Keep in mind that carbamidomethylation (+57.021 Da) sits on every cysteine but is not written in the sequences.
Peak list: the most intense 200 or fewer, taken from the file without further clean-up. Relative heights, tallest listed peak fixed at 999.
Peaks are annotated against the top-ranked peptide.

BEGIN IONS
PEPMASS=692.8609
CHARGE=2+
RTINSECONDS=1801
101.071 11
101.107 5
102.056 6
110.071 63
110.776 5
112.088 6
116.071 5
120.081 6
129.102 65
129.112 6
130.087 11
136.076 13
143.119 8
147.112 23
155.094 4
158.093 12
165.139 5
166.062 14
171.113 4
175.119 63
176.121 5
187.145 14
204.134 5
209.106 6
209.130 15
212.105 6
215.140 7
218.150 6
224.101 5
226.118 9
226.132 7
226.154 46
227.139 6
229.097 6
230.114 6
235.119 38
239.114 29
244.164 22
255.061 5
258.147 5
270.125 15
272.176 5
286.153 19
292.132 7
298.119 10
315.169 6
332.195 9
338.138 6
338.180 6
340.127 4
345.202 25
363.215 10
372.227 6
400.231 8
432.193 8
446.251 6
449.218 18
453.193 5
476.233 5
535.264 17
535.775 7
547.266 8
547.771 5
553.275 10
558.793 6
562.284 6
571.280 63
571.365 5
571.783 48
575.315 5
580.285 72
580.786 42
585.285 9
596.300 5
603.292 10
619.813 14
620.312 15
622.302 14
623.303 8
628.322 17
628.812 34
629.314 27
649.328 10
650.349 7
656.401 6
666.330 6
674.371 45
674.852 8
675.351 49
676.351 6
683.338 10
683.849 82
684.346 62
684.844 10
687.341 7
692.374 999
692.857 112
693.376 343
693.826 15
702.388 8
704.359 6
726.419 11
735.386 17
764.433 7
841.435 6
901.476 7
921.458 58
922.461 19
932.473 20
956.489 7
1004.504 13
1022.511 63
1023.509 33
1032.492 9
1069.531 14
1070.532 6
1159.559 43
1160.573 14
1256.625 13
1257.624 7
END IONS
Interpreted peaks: 101.071 (immonium Q); 101.107 (a1); 110.071 (immonium H); 112.088 (immonium R-NH3); 129.112 (immonium R); 158.093 (y1-NH3); 175.119 (y1); 176.121 (y1 isotope); 187.145 (internal LT-CO); 209.130 (b2-NH3); 212.105 (internal TQ-H2O); 215.140 (internal LT); 226.154 (b2); 230.114 (internal TQ); 235.119 (internal PH); 239.114 (internal HT); 345.202 (b3-H2O); 363.215 (b3); 446.251 (b4-H2O); 553.275 (b9-H2O++); 562.284 (b9++); 571.280 (y9-H2O++); 571.783 (y9-H2O++ isotope); 580.285 (y9++); 580.786 (y9++ isotope); 619.813 (y10-H2O++); 620.312 (y10-NH3++); 622.302 (y5); 623.303 (y5 isotope); 628.812 (y10++); 629.314 (y10++ isotope); 650.349 (b5); 683.849 (prec-H2O++); 684.346 (prec-H2O++ isotope); 684.844 (prec-H2O++ 2nd isotope); 692.857 (prec++); 735.386 (y6); 921.458 (y7); 922.461 (y7 isotope); 1004.504 (y8-H2O); 1022.511 (y8); 1023.509 (y8 isotope); 1159.559 (y9); 1256.625 (y10); 1257.624 (y10 isotope)
Peptide: KPHTWLTQMSR, probability 99%
Chemical formula: C61H97N19O16S; Backbone bonds with an ion: 8 of 10; Protein's organism: Mus musculus; Residues whose order the peaks leave open: T7-M9

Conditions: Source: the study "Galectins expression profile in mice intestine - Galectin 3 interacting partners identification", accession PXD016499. Sample from Mus musculus. The sample: strain: C57BL/6; material: jejunum enterocytes. Enzyme: trypsin. Fragmentation: HCD.